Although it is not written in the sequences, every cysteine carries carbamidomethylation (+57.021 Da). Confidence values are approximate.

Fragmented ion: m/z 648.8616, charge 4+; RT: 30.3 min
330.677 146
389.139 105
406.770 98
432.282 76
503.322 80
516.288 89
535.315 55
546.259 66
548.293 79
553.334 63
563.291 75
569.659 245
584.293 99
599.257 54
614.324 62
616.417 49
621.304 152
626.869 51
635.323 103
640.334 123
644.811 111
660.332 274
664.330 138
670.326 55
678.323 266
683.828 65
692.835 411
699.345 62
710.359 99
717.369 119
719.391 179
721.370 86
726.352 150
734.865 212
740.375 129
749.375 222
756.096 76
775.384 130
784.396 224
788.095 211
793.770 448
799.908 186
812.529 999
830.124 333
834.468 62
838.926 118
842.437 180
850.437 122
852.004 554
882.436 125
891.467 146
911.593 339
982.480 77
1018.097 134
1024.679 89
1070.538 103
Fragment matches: y8++ 406.770, y4 432.282, y5 503.322, int. PVLATA 553.334, y6 616.417, y22+++ 793.770, y8 812.529, y16++ 852.004, b16-NH3++ 882.436, y9 911.593, y19++ 1018.097, y10 1024.679
Best match: NVNTEGFKPNTQTHLVPVLATAIK - highly likely
Mods: none | Calculated monoisotopic mass: 2591.4071 Da | Precursor mass error: +3.9 ppm | Matched intensity: 34% | Backbone bonds with an ion: 9 of 23 | Order not shown by the fragments: N1-V2, N3-E5, G6-K8, P9-H14, P17-V18, T21-K24

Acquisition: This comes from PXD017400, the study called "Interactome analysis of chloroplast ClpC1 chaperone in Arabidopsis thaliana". Sample: Arabidopsis thaliana. Proteolysis was carried out with trypsin. Which instrument? Q Exactive.